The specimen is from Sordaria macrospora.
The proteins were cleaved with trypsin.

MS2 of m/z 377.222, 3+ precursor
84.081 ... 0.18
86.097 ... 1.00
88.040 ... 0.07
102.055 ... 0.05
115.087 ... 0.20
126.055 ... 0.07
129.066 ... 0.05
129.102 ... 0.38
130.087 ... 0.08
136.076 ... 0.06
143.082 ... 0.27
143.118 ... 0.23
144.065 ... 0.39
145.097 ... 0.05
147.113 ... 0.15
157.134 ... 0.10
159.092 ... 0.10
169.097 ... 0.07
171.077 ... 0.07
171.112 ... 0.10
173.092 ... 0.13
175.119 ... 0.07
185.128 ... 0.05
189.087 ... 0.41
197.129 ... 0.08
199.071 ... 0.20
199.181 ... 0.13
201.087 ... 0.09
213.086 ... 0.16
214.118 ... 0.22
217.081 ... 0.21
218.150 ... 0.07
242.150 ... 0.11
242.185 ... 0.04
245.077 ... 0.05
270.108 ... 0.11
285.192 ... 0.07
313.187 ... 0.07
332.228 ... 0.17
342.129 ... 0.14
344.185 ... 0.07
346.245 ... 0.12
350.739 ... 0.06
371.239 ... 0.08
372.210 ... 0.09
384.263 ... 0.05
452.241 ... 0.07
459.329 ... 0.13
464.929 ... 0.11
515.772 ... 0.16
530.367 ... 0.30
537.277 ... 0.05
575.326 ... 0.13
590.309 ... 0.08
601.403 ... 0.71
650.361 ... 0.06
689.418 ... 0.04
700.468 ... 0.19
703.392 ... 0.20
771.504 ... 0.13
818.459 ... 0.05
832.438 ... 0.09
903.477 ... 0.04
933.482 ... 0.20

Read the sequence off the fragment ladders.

The uncharged mass of the precursor at m/z 377.222 (3+) is 1128.644 Da.

Starting from water plus a proton (19.018), the y series reads from the C-terminus:
y1 147.113: +128.095 = K
y2 218.150: +71.037 = A
y3 346.245: +128.095 = K
y4 459.329: +113.084 = L/I
y5 530.367: +71.038 = A
y6 601.403: +71.036 = A
y7 700.468: +99.065 = V
y8 771.504: +71.036 = A
Difference between MH+ and the last y ion: 358.15 = residues not identified by this step

What the steps support is <gap 358.15>AVAALKAK; they leave the rest open. I and L are not distinguished.

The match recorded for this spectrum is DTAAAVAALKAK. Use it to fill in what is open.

Gap 358.15 -> DTAA (358.149)
The peptide's calculated mass is 1128.650 Da.

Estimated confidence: strong
Identified fragments:
* 86.097 = immonium L/I
* 601.403 = y6
* 189.087 = a2
* 129.102 = y1-18
* 530.367 = y5
* 143.082 = internal-AA
* 143.118 = internal-AV-28
* 214.118 = internal-AAA
* 217.081 = b2
* 115.087 = internal-AA-28
* 199.071 = b2-18
* 700.468 = y7
* 84.081 = immonium K-17
* 147.113 = y1
* 173.092 = internal-TA
* 771.504 = y8
* 459.329 = y4
* 346.245 = y3
* 242.150 = internal-AAV
* 270.108 = b3-18
* 157.134 = internal-AL-28
* 171.112 = internal-AV
* 130.087 = y1-17
* 88.040 = a1
* 313.187 = internal-AAAV
* 218.150 = y2
* 350.739 = y7^2+
* 185.128 = internal-AL
* 384.263 = internal-AALK
* 145.097 = internal-TA-28
* 242.185 = internal-LK